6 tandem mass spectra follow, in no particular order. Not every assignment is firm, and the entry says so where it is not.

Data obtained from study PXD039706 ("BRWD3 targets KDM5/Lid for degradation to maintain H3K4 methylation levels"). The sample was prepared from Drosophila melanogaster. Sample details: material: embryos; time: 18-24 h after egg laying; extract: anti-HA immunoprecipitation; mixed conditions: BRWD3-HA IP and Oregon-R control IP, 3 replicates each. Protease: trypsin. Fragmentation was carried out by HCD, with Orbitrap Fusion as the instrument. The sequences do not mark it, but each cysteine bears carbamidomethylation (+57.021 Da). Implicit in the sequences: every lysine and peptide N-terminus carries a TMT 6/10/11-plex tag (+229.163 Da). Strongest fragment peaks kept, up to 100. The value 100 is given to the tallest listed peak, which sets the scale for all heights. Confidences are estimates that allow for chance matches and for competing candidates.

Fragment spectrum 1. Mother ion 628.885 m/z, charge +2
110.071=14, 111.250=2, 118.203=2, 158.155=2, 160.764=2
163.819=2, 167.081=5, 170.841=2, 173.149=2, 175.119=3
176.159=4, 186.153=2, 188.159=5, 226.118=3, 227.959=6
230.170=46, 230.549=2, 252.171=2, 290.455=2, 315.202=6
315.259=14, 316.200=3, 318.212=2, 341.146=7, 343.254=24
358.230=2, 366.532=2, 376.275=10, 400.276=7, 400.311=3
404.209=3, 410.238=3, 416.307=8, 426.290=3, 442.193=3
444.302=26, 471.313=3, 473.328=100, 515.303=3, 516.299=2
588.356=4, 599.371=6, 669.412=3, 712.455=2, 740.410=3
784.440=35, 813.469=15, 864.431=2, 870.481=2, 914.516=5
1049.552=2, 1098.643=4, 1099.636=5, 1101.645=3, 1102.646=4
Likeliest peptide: LTPQDPK - possible, 60%
What each peak is: 473.33 [y2]; 230.17 [whole tag]; 784.44 [b5]; 444.30 [b2]; 343.25 [b1]; 813.47 [y5]; 315.26 [a1]; 376.28 [y1]; 416.31 [a2]; 341.15 [PQD internal]; 914.52 [y6]; 588.36 [y3]; 669.41 [b4]; 442.19 [TPQD internal]; 426.29 [b2-H2O]; 226.12 [PQ internal]

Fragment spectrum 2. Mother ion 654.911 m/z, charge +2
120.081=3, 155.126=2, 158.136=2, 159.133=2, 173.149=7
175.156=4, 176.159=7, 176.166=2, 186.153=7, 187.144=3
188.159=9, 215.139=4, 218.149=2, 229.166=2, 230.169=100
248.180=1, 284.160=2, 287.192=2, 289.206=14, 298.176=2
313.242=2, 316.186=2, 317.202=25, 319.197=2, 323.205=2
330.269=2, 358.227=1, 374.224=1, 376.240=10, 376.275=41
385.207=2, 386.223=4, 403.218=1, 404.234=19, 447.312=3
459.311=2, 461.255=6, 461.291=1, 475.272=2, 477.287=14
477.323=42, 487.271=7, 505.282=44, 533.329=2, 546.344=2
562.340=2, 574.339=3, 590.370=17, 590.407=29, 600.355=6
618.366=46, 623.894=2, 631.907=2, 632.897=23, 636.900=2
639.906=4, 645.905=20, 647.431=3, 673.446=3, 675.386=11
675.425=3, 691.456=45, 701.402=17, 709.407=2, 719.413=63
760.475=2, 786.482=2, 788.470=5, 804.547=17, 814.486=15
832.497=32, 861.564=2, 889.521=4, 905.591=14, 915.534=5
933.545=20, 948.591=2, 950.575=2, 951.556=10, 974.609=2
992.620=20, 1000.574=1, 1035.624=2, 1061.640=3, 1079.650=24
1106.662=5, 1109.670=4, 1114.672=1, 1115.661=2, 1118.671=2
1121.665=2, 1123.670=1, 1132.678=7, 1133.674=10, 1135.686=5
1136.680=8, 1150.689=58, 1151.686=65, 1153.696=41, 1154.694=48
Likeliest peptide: SLTSTLTK - possible, 45%
What each peak is: 230.17 [whole tag]; 719.41 [b5]; 618.37 [b4]; 691.46 [y4]; 477.32 [y2]; 376.28 [y1]; 832.50 [b6]; 590.41 [y3]; 317.20 [b1]; 992.62 [y7]; 645.91 [precursor-H2O²⁺]; 933.55 [b7]; 590.37 [a4]; 701.40 [b5-H2O]; 814.49 [b6-H2O]; 289.21 [a1]; 600.36 [b4-H2O]; 915.53 [b7-H2O]; 673.45 [y4-H2O]; 316.19 [TLT internal]; 974.61 [y7-H2O]; 459.31 [y2-H2O]; 298.18 [TLT-H2O internal]; 760.48 [y5-H2O]; 403.22 [LTST internal]

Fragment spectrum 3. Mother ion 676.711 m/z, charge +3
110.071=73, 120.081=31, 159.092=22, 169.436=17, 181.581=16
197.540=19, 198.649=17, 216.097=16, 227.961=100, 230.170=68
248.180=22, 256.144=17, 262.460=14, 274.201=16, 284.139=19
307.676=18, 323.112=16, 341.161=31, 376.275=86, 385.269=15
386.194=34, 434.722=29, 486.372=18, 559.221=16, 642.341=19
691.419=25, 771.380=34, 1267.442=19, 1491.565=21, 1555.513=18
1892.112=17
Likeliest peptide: STSHEPWGIISEVK - probable, 85%
Theoretical neutral mass: 2027.1093 Da | Intensity explained: 48% | Backbone bonds with an ion: 5 of 13 | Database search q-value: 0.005
What each peak is: 376.28 [y1]; 110.07 [H immonium]; 230.17 [whole tag]; 771.38 [b5]; 386.19 [b5²⁺]; 341.16 [PWG internal]; 434.72 [b6²⁺]; 691.42 [y4]; 159.09 [W immonium]; 642.34 [b4]

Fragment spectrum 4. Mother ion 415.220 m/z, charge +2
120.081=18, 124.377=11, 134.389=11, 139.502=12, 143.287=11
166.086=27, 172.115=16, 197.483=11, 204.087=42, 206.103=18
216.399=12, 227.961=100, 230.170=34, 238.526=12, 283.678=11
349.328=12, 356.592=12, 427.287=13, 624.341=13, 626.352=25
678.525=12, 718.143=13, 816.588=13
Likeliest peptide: unassigned

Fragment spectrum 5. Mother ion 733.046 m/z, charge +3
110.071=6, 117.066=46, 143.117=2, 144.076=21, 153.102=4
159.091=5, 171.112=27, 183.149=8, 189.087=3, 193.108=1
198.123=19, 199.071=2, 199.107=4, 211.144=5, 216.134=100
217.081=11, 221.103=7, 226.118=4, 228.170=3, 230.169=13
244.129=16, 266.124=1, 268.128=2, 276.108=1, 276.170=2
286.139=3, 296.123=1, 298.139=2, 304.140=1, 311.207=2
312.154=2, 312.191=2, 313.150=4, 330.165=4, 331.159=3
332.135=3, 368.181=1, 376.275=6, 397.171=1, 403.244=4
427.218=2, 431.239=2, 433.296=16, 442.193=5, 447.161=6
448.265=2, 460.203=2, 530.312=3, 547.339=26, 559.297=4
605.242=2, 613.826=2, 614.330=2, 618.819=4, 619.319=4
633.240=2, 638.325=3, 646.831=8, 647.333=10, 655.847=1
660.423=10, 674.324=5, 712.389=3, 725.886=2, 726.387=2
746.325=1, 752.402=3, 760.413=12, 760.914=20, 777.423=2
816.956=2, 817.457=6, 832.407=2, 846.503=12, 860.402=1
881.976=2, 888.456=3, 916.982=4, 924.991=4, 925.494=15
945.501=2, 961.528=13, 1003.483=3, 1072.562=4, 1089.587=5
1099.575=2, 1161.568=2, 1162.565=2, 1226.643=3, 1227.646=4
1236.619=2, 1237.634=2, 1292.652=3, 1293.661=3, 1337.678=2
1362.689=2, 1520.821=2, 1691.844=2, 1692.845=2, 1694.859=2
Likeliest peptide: no reliable match

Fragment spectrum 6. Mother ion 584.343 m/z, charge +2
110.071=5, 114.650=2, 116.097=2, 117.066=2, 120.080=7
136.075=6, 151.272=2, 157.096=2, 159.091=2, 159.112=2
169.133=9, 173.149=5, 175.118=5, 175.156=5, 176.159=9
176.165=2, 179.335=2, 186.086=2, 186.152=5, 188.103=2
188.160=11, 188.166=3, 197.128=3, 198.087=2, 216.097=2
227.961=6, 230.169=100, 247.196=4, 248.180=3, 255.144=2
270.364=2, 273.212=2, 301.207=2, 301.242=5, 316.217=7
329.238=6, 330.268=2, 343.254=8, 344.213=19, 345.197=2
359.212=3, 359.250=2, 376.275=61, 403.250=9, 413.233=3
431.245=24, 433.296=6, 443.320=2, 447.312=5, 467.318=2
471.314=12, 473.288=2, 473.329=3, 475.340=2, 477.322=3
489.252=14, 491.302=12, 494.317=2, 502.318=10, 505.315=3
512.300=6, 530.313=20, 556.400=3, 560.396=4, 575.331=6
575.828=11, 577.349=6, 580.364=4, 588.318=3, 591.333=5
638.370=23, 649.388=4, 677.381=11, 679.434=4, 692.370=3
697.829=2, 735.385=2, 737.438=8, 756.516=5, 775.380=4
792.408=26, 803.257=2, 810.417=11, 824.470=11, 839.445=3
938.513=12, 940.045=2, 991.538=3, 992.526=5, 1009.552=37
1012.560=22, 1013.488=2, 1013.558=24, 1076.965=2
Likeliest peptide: GSDVFGK - unlikely, 25%
What each peak is: 230.17 [whole tag]; 376.28 [y1]; 792.41 [b6]; 489.25 [b3]; 575.83 [precursor-NH3²⁺]; 120.08 [F immonium]; 433.30 [y2]; 575.33 [precursor-H2O²⁺]; 679.43 [y4]; 580.36 [y3]; 588.32 [b4]; 735.39 [b5]; 359.25 [y1-NH3]